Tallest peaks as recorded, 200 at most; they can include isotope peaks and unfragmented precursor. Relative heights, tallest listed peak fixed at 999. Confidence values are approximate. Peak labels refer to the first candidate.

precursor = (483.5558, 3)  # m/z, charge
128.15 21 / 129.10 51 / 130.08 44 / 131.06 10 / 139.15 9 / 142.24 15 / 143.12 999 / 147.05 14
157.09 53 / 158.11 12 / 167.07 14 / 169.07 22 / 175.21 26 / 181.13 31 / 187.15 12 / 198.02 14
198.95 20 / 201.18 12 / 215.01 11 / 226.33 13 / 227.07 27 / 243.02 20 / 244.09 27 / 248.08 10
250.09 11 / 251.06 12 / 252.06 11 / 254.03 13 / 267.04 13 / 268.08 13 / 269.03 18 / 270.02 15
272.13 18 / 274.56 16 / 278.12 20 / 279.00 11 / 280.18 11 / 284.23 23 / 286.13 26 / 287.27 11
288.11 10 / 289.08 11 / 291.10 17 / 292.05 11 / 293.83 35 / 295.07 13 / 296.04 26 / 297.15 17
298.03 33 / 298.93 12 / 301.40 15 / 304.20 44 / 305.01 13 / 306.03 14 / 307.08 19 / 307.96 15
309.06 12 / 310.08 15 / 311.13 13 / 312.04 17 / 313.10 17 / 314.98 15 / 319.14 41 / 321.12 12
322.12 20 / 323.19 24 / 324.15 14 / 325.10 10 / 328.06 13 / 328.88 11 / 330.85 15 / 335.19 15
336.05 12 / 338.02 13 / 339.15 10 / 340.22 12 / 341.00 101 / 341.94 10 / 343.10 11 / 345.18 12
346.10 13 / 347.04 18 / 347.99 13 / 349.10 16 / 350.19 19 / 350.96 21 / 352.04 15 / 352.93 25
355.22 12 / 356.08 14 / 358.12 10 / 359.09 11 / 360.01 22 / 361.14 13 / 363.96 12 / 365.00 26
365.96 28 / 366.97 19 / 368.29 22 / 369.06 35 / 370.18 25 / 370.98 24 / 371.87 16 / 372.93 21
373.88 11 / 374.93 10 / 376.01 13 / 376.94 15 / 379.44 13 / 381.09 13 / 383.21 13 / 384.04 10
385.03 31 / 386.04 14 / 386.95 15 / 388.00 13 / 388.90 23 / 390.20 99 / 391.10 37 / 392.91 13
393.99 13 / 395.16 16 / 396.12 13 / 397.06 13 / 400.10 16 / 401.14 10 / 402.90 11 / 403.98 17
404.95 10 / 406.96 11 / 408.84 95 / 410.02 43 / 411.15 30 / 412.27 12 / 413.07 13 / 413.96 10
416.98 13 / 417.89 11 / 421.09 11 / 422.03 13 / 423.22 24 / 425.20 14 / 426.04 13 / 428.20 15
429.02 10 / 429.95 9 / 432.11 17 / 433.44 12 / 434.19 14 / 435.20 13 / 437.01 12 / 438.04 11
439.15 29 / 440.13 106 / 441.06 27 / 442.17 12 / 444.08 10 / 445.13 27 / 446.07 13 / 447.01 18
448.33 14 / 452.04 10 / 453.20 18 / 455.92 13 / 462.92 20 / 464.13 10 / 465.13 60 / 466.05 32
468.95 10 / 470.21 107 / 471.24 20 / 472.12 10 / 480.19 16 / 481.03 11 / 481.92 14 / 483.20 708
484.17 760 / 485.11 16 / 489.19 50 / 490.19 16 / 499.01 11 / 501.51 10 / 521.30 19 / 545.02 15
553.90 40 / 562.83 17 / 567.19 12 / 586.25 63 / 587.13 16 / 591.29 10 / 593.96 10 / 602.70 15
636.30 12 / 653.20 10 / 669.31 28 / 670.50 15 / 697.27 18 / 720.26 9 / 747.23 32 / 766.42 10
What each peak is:
y3 +SQR	390.20
y4 +V	489.19
y5 +P	586.25
y6-98	669.31
b4-18	470.21
y3 13C	391.10
y4 13C	490.19
y5 13C	587.13
y6-98 13C	670.50
Leading candidate: EDSRPPT(ph)PVSQR
Certainty: fairly high
PTMs: phosphorylation on T7; Chemical formula: C56H94N19O24P; Calculated monoisotopic mass: 1447.6457 Da; Backbone bonds with an ion: 3 of 11; Source protein: Zinc finger protein ubi-d4 (Dpf2, Q61103); Organism: Mus musculus; Order not fixed by the main ion series: E1-T7, S10-R12

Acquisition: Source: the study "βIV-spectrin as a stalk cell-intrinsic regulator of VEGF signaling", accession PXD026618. Organism(s): Mus musculus. Sample details: material: endothelial cells; extract: phosphopeptide enrichment, Fe-NTA. Mass spectrometer used: Orbitrap Fusion Lumos. Fragment masses are of low resolution, good to about 0.5 m/z.